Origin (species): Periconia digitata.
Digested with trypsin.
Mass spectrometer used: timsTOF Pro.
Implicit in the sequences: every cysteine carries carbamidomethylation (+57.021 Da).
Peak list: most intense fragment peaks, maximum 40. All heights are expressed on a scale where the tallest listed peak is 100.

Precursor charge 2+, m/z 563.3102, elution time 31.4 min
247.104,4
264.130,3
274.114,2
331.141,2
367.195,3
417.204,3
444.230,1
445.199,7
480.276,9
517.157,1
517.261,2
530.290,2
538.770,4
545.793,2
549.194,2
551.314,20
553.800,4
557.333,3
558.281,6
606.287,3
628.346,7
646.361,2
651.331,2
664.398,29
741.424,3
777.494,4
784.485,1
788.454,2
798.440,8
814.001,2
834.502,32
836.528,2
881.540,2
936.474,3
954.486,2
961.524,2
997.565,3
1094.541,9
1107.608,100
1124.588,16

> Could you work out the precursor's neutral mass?
The value is 1124.606 Da, the product of (m/z − 1.00728) and 2.

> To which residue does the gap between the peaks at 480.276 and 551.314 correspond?
The spacing comes out at 71.038. That corresponds to alanine (A), residue mass 71.037.

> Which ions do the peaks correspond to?
m/z 367.20: y3
m/z 480.28: y4
m/z 551.31: y5
m/z 664.40: y6
m/z 834.50: y8
m/z 997.57: y9
m/z 274.11: b2-H2O
m/z 331.14: b3-H2O
m/z 628.35: b6-H2O
m/z 741.42: b7-H2O
m/z 798.44: b8-H2O
m/z 264.13: a2

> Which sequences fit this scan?
- QYGLLALGYK | 0.99